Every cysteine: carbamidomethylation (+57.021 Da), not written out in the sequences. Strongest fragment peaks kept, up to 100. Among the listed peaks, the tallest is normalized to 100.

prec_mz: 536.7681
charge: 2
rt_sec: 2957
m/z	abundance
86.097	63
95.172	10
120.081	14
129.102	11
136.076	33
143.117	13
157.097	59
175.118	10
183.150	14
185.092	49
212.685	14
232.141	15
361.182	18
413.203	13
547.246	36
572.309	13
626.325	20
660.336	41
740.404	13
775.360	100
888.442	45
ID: SPIDLADEGR
Match probability: 0.99
Modifications: none
Formula: C44H73N13O18
Matched intensity: 74%
Bonds covered: 7 of 9
Peak labels:
86.097  imm L/I
157.097  a2
175.118  y1
185.092  b2
232.141  y2
361.182  y3
413.203  b4
547.246  y5
660.336  y6
775.360  y7
888.442  y8

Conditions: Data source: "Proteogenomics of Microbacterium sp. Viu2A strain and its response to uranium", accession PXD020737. Sample from Microbacterium sp. Proteolysis was carried out with trypsin. The peptides were measured on Q Exactive HF.